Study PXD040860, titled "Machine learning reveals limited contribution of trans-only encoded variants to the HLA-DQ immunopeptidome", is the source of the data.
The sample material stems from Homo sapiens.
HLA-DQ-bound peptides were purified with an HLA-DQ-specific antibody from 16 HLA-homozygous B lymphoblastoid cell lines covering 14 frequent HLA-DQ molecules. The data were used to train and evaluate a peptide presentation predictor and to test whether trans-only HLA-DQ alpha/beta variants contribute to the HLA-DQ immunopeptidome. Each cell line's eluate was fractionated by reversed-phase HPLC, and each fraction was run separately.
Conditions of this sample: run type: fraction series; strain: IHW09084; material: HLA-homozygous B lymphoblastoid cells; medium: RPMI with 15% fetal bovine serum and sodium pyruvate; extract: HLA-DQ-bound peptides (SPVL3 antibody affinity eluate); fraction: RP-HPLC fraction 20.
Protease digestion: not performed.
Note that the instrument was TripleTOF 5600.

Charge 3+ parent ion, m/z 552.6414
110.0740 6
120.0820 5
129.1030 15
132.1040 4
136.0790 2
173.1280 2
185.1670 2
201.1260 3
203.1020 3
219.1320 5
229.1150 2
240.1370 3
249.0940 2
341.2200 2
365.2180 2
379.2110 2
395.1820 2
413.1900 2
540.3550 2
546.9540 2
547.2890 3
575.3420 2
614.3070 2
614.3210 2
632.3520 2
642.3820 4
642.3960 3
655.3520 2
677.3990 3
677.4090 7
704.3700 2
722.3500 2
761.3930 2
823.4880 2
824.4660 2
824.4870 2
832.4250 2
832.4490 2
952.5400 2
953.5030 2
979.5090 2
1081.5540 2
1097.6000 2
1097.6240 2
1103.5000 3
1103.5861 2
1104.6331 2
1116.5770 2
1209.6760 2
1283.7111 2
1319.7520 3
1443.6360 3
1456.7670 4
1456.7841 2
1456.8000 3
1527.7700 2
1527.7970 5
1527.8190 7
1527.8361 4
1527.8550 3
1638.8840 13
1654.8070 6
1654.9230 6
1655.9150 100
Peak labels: 132.1040 y1 | 219.1320 y2 | 575.3420 y5 | 704.3700 y6 | 832.4490 y7 | 979.5090 y8 | 1116.5770 y9 | 1456.7841 y12 | 1527.8190 y13 | 540.3550 b5 | 677.4090 b6 | 824.4870 b7 | 952.5400 b8 | 1209.6760 b10 | 201.1260 y2-H2O | 614.3070 y10-NH3 2+ | 1655.9150 parent | 341.2200 VIQ internal | 379.2110 IQH internal | 110.0740 imm H | 120.0820 imm F
Candidate peptides: {"KAVIQHFQEKVESL": 0.99}
Mods: none; Formula: C75H122N20O22; Monoisotopic mass: 1654.9043 Da; Error: -1.1 ppm; Protein: Amyloid-beta precursor protein (APP, P05067); Stretches of unproven order: V3-Q5, V11-E12